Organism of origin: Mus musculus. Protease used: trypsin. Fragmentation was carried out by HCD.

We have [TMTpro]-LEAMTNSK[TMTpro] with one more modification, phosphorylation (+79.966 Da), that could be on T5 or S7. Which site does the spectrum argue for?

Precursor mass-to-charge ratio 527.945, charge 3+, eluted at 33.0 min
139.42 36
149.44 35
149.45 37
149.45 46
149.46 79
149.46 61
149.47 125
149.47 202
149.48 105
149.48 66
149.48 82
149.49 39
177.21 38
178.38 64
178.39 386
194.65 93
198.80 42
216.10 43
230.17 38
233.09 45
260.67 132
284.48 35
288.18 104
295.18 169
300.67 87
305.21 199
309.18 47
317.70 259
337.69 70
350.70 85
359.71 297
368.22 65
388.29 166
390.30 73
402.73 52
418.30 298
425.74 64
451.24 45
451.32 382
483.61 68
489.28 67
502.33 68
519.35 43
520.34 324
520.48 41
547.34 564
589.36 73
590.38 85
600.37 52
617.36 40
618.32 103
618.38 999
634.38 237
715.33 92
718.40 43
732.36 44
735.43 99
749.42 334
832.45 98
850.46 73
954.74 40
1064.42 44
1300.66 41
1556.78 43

Looking at y2+ at 618.32, y3+ at 732.36 and b5+ at 850.46, the match is with S7, not with T5. The site turns out to be S7: [TMTpro]-LEAMTNS[Phospho]K[TMTpro].

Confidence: 0.99
Ion assignments: 451.32 = y1+, 618.32 = y2+, 732.36 = y3+, 418.30 = b1+, 547.34 = b2+, 618.38 = b3+, 749.42 = b4+, 850.46 = b5+, 520.34 = y2-H3PO4+, 260.67 = y2-H3PO4++, 634.38 = y3-H3PO4+, 715.33 = y3-NH3+, 317.70 = y3-H3PO4++, 735.43 = y4-H3PO4+, 368.22 = y4-H3PO4++, 600.37 = b3-H2O+, 832.45 = b5-H2O+, 390.30 = a1+, 519.35 = a2+, 590.38 = a3+, 216.10 = int TN, 233.09 = int MT, 305.21 = cleaved tag